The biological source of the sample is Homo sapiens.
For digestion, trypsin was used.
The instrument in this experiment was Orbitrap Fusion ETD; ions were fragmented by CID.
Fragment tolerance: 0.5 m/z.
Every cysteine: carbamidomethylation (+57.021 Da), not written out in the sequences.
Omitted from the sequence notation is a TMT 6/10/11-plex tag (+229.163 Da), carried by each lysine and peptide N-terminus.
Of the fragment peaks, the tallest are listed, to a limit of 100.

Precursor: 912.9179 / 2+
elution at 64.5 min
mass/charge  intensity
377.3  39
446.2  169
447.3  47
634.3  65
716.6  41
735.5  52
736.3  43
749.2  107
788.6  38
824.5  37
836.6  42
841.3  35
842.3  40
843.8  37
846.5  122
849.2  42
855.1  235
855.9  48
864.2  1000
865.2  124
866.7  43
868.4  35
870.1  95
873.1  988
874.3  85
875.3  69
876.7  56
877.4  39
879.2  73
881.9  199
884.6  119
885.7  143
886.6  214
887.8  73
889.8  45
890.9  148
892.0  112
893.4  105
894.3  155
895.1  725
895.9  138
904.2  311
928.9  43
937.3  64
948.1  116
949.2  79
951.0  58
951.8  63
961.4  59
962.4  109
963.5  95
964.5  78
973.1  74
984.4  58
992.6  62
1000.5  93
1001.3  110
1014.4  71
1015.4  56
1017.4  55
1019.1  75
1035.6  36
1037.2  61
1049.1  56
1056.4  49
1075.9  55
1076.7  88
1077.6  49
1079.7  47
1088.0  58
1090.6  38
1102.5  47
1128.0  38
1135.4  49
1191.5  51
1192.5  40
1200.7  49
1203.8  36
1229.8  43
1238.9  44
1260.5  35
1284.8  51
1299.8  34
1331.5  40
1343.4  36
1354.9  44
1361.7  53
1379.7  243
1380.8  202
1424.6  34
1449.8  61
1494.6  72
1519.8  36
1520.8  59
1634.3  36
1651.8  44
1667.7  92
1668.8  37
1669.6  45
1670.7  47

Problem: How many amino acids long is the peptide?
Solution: A total of 13 residues.

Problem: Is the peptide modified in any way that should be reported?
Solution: Yes (phosphorylation on Y9).

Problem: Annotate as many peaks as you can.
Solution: 377.3: y_3; 446.2: b_2; 447.3: b_2 M+1; 634.3: b_4; 735.5: b_5; 749.2: y_5; 846.5: b_6-H2O; 864.2: b_6; 865.2: b_6 M+1; 904.2: precursor-H2O++; 961.4: y_7; 1076.7: b_8; 1077.6: b_8 M+1; 1191.5: y_9; 1192.5: y_9 M+1; 1361.7: y_11-H2O; 1379.7: y_11; 1380.8: y_11 M+1; 1494.6: y_12; 1519.8: b_11

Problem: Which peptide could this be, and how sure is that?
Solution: {"TDSTTEVIY(ph)EAMR": "99%"}

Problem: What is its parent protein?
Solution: DCC-interacting protein 13-beta (APPL2, Q8NEU8), residues 506 to 518.

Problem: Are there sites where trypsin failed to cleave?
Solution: No missed cleavages.

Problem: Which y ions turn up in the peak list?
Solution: y3, y5, y7, y9, y11 and y12.